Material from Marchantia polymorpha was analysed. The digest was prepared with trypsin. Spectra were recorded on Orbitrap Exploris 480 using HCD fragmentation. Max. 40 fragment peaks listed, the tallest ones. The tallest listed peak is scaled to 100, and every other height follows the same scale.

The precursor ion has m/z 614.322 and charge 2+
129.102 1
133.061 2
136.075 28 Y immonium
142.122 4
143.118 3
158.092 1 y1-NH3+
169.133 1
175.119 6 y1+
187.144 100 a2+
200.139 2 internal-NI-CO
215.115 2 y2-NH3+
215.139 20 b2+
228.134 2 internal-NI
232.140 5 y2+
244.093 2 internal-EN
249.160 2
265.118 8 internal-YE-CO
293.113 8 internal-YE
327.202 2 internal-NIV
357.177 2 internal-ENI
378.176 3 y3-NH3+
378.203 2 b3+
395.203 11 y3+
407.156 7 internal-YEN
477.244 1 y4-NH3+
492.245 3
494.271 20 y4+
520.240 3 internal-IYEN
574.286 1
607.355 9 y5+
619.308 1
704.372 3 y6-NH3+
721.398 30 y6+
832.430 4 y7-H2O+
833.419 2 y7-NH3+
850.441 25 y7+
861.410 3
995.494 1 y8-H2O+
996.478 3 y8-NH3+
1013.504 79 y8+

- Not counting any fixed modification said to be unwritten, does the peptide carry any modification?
  No, there is none to report.

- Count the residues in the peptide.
  10 residues in total.

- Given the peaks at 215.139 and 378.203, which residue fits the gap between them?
  The residue mass of tyrosine (Y) is 163.063, which matches the gap of 163.064.

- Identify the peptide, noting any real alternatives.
  TIYENIVYGR (secure)

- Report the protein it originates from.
  Uncharacterized protein (Mp_3g11830, A0AAF6AZU5), residues 1156 to 1165 (not unique: other genes encoding it, 1).

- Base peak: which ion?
  Identity of m/z 187.144: a2+ - the first 2 residues (TI), charge 1+, minus CO.